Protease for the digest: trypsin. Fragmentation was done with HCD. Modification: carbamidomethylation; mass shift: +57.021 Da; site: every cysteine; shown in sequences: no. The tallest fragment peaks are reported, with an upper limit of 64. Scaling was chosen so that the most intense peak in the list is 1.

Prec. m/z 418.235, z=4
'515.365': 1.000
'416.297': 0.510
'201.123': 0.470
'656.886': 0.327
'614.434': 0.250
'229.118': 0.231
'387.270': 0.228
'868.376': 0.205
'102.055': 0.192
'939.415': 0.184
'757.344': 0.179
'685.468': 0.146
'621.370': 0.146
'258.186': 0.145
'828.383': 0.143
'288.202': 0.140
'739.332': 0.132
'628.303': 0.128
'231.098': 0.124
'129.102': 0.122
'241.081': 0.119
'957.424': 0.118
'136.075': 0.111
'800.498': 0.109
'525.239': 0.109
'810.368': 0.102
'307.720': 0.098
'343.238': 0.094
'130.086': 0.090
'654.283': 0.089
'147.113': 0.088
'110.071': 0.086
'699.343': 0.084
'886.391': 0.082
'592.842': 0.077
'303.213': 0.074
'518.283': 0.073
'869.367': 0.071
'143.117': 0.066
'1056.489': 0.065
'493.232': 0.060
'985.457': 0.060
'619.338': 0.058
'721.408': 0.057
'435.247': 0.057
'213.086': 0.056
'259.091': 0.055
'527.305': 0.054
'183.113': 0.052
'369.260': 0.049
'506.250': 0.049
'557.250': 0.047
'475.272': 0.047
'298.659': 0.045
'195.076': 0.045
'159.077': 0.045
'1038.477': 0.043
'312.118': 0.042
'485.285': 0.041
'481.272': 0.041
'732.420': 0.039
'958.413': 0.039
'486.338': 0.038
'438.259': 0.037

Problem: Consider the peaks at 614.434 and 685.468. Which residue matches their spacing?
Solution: Spacing 71.034 -> alanine (A), residue mass 71.037.

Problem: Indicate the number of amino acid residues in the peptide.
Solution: The peptide is 15 residues long.

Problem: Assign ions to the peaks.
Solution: 147.113 [y1], 303.213 [y2], 416.297 [y3], 515.365 [y4], 258.186 [y4++], 614.434 [y5], 307.720 [y5++], 685.468 [y6], 343.238 [y6++], 800.498 [y7], 621.370 [y11++], 656.886 [y12++], 438.259 [y12+++], 721.408 [y13++], 481.272 [y13+++], 229.118 [b2], 985.457 [b9], 493.232 [b9++], 1056.489 [b10], 129.102 [y1-H2O], 130.086 [y1-NH3], 1038.477 [b10-H2O], 201.123 [a2], 231.098 [internal EE-CO], 241.081 [internal EE-H2O], 259.091 [internal EE], 369.260 [internal VLR], 102.055 [E immonium]

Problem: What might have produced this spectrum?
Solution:
1) VEEAGREVDAVVLRK: almost certain, 99%

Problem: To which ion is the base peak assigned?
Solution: The m/z 515.365 peak is y4, meaning the last 4 residues (VLRK), charge 1+.

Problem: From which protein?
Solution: Paraneoplastic antigen-like protein 8B (PNMA8B, Q9ULN7), residues 390 to 404.

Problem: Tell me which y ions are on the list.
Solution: y1, y2, y3, y4, y5, y6, y7, y11, y12 and y13.